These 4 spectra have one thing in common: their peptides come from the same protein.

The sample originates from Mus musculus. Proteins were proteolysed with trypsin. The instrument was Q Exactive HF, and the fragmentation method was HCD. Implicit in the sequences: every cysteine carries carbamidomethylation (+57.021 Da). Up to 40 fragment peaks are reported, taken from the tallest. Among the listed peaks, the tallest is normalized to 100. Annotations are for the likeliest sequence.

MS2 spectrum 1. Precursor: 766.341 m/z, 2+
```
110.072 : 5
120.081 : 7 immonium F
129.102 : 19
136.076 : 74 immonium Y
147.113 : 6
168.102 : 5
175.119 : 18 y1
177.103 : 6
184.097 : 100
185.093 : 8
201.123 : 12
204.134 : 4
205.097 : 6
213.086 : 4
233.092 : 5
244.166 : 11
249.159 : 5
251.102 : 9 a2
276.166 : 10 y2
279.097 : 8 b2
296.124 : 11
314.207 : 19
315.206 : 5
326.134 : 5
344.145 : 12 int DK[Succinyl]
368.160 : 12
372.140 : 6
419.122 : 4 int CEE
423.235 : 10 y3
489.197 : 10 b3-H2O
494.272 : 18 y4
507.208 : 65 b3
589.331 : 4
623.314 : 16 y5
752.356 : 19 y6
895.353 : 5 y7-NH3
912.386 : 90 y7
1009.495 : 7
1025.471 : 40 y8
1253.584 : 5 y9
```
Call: YDK[Succinyl]ICEEAFTR [confident]

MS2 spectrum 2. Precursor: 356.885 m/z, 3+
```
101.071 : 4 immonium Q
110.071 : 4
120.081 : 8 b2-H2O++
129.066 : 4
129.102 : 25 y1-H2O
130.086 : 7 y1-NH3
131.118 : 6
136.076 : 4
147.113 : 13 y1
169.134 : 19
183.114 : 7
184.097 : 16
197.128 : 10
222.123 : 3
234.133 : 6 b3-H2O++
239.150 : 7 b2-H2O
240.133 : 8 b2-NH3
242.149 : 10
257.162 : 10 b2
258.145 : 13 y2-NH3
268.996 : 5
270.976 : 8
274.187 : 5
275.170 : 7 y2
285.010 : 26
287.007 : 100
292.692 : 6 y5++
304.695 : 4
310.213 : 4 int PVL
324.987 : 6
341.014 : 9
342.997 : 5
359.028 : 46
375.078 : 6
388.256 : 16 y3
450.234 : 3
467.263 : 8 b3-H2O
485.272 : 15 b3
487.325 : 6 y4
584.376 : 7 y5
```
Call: KQK[Succinyl]PVLQK [confident]

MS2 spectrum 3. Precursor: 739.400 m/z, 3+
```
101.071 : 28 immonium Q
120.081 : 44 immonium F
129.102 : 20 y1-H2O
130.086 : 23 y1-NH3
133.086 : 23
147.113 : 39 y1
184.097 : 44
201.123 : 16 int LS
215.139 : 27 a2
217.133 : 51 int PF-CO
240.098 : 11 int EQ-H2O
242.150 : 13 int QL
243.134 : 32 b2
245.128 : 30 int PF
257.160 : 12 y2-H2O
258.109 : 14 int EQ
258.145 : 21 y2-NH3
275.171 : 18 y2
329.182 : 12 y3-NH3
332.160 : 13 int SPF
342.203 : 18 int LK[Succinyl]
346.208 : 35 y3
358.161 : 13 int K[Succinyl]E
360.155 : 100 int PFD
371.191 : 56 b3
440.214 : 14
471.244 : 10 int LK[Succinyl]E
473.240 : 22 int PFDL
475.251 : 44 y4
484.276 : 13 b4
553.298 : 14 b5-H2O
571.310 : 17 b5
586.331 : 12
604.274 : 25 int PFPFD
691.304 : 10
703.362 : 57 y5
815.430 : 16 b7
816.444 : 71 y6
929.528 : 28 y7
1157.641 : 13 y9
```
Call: IEQLSPFPFDLLLK[Succinyl]EAQK [confident]

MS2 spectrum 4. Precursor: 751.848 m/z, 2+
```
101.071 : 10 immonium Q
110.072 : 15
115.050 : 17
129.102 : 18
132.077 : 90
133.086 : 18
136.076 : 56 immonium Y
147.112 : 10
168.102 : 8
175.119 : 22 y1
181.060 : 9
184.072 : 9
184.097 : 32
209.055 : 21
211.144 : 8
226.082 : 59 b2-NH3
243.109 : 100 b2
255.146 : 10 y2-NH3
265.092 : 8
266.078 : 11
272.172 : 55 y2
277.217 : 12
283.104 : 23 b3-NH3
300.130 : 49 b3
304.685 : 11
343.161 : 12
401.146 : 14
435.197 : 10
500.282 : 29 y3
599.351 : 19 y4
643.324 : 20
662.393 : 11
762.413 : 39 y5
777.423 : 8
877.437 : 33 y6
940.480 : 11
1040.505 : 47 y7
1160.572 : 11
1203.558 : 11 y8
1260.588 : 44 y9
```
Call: NQGYYDYVK[Succinyl]PR [confident]

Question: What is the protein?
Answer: 2-oxoglutarate dehydrogenase complex component E1 (Ogdh, Q60597).

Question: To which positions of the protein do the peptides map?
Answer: KQKPVLQK (532-539), YDKICEEAFTR (562-572), IEQLSPFPFDLLLKEAQK (930-947), NQGYYDYVKPR (962-972).

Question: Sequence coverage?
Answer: 48 of 1023 residues, which is 5%.